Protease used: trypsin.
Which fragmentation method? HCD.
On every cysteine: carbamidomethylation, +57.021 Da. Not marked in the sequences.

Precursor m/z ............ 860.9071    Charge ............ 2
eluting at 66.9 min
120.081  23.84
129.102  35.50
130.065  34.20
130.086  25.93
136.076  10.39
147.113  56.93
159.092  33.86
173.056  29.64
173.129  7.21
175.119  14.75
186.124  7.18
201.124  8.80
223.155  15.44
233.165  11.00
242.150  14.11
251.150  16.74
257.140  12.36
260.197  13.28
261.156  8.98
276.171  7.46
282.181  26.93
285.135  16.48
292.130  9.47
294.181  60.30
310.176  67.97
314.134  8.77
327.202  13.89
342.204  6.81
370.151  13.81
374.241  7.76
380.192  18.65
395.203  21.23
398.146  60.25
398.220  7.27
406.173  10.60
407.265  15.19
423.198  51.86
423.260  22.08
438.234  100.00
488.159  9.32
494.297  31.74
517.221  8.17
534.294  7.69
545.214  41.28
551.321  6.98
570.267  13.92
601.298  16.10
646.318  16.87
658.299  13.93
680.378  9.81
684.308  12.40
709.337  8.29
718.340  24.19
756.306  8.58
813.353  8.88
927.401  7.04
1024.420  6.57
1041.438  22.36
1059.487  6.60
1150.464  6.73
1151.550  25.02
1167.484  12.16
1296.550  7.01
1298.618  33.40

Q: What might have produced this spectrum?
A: (+43.01)-ELHFNENNWSLFK
Match probability: 0.99

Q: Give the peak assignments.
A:
120.081,imm F
129.102,y1-H2O
130.086,y1-NH3
147.113,y1
159.092,imm W
173.056,b1
173.129,int(SL-CO)
201.124,int(SL)
223.155,int(LH-CO)
251.150,int(LH)
257.140,int(HF-CO)
276.171,y2-H2O
285.135,int(HF)
294.181,y2
395.203,a3
398.220,int(LHF)
407.265,y3
423.198,b3
494.297,y4
570.267,b4
680.378,y5
684.308,b5
709.337,y11-H2O^2
718.340,y11^2
813.353,b6
927.401,b7
1024.420,b8-NH3
1041.438,b8
1151.550,y9
1296.550,b10-H2O
1298.618,y10

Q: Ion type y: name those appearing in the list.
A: y1, y2, y3, y4, y5, y9, y10 and y11.

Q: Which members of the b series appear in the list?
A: b1, b3, b4, b5, b6, b7 and b8.

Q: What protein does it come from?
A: Inactive tyrosine-protein kinase PRAG1 (PRAG1, Q86YV5), residues 981 to 993.

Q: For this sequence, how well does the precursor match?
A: The m/z should be 860.9075 in theory, so the error is -0.5 ppm.